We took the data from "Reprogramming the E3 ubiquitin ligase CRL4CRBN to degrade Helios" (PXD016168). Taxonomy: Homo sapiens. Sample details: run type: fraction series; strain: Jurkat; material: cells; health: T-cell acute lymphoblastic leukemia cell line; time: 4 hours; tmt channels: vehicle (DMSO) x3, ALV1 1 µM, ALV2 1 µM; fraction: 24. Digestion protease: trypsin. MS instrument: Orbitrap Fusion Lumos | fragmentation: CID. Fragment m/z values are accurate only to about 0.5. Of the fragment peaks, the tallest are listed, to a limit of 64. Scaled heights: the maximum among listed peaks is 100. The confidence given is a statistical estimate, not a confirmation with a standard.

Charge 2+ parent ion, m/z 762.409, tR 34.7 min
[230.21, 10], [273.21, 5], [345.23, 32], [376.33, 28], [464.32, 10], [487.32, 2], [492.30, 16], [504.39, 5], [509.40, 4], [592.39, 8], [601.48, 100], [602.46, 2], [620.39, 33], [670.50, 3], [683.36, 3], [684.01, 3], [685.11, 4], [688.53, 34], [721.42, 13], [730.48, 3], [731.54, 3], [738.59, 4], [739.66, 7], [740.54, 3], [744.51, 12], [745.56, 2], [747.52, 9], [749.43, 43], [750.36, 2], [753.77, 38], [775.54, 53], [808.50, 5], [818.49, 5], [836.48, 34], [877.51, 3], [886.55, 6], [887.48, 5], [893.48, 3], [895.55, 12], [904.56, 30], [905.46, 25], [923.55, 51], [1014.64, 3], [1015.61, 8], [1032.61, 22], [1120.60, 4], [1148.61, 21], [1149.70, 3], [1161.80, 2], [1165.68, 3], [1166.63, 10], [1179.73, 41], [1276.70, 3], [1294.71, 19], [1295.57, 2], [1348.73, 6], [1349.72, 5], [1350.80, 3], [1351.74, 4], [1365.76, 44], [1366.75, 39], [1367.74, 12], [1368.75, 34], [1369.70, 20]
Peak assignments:
y(1)+ 376.33
y(2)+ 504.39
y(3)+ 601.48
y(4)+ 688.53
y(5)+ 775.54
y(6)+ 904.56
y(7)+ 1032.61
y(8)+ 1179.73
b(1)+ 345.23
b(2)+ 492.30
b(3)+ 620.39
b(4)+ 749.43
b(5)+ 836.48
b(6)+ 923.55
b(8)+ 1148.61
y(2)-NH3+ 487.32
y(4)-H2O+ 670.50
y(6)-H2O+ 886.55
y(7)-H2O+ 1014.64
y(7)-NH3+ 1015.61
y(8)-H2O+ 1161.80
b(5)-H2O+ 818.49
a(2)+ 464.32
a(3)+ 592.39
a(4)+ 721.42
a(5)+ 808.50
a(6)+ 895.55
a(8)+ 1120.60
precursor-H2O++ 753.77
b(4)+ 13C 750.36
b(8)+ 13C 1149.70
Ranking:
- (tmt)-DFQESSPQK(tmt) 99%
Calculated mass: 1522.8033 Da; Bonds covered: 8 of 8; Protein: Microtubule-associated protein 1A (MAP1A, P78559)